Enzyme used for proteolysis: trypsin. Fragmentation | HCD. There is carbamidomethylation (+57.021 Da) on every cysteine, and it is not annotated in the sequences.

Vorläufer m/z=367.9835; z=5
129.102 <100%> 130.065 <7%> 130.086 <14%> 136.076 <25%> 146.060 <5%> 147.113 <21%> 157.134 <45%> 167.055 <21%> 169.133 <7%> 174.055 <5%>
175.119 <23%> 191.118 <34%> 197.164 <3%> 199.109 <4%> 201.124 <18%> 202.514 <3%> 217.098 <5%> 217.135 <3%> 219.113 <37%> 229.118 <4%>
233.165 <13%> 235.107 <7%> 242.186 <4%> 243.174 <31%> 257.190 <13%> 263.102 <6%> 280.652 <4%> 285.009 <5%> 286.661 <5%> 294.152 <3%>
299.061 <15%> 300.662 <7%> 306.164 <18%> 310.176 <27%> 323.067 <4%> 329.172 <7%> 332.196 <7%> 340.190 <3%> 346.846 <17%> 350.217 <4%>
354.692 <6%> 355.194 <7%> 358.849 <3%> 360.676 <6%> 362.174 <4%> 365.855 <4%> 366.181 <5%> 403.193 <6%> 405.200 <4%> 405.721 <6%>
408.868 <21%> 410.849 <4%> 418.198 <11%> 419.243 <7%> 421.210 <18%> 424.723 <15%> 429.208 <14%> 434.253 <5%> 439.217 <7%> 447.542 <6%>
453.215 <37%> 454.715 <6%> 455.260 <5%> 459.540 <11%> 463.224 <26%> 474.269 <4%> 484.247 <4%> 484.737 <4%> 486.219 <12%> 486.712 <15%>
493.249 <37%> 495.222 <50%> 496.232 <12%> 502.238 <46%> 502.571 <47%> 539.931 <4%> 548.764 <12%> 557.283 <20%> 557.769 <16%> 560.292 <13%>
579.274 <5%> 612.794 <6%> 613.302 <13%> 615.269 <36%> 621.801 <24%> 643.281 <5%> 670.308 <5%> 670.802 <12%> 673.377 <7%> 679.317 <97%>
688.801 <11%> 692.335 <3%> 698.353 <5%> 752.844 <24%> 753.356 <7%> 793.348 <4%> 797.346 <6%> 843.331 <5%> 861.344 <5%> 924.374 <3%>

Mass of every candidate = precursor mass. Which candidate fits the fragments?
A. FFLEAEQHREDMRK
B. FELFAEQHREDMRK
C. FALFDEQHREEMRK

C, FALFDEQHREEMRK. Per candidate, the matched b and y ions number 2 for A, 2 for B and 15 for C.

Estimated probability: 99%
Peak annotations: 129.102 y1-H2O+; 130.086 y1-NH3+; 147.113 y1+; 191.118 a2+; 219.113 b2+; 329.172 y7+++; 332.196 b3+; 424.723 y6++; 434.253 y3+; 453.215 y10+++; 484.247 y7-H2O++; 484.737 y7-NH3++; 486.219 b8-NH3++; 493.249 y7++; 502.238 y11+++; 502.571 y11+++ M+1; 539.931 y12+++; 548.764 y8-NH3++; 557.283 y8++; 612.794 y9-H2O++; 621.801 y9++; 670.308 y10-H2O++; 670.802 y10-NH3++; 679.317 y10++; 692.335 y5+; 752.844 y11++